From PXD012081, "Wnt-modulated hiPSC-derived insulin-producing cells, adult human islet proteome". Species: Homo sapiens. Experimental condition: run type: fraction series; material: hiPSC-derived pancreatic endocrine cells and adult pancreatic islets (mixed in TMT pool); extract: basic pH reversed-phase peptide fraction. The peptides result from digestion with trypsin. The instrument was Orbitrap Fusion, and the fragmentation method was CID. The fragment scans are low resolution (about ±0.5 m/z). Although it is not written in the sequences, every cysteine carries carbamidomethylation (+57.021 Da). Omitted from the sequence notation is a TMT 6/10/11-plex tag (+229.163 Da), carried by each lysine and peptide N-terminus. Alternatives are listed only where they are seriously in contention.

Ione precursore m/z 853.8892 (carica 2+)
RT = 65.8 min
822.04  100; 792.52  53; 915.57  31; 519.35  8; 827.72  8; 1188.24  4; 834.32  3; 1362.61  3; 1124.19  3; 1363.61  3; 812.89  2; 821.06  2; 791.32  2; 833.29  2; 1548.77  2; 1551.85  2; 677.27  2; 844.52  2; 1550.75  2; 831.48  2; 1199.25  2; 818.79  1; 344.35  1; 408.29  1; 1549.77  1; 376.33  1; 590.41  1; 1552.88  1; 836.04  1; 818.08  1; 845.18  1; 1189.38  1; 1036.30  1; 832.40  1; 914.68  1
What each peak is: y6 915.57, b3 +SSD 519.35, b6 +SAD 792.52
Candidates:
1. SSDSADPFYWM(+15.99)R, 0.98
Calculated mass: 1705.7609 Da
Precursor error: +1.7 ppm
Bonds covered: 2 of 11
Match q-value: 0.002
Observed mass: 1705.764 Da
Peptide ends: one end was not made by the enzyme